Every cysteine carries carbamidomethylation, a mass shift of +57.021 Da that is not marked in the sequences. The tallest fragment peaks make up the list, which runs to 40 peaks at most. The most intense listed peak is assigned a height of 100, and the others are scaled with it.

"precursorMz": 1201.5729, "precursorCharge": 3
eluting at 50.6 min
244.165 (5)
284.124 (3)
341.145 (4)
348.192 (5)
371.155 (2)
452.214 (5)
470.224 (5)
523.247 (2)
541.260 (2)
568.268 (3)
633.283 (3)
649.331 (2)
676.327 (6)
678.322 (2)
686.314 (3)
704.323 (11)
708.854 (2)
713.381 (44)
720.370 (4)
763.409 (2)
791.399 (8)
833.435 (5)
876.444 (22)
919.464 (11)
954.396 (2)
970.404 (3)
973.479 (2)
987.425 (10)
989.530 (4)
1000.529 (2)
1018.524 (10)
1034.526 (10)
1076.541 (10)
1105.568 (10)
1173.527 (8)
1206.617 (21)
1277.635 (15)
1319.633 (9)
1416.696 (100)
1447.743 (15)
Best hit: AIYLSGWQVAGDNNSAFQTYPDQSLYPADSVPK
P(correct): 0.90
Modified residues: none
Molecular formula: C163H236N40O53
Calculated mass: 3601.7001 Da
Mass error: -0.9 ppm
Matched intensity: 64%
Backbone bonds with an ion: 10 of 32
Observed mass: 3601.697 Da
Order not shown by the fragments: A1-Y3, L4-W7, A10-Y20, D22-S24, P27-V31, P32-K33
Ion assignments:
244.165,y2
284.124,internal PAD
341.145,internal PDQ
348.192,b3
371.155,internal PADS
470.224,internal PADSV
541.260,internal PDQSL
704.323,internal PDQSLY
708.854,y13^2+
713.381,y7
763.409,a7
791.399,b7
876.444,y8
919.464,b8
989.530,y9
1000.529,b9-H2O
1018.524,b9
1319.633,y12
1416.696,y13

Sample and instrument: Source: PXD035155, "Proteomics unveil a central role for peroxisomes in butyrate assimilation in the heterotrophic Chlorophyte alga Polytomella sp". The sample originates from Polytomella sp. SAG 198.80. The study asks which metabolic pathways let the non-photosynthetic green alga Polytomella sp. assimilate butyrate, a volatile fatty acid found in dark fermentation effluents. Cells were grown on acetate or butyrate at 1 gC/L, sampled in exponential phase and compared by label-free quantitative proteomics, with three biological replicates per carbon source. Sample details: strain: SAG 198.80; material: cells; medium: HAP medium with acetate (1 gC/L); time: exponential growth phase. The digesting enzyme was trypsin. Instrument for these spectra: Q Exactive HF.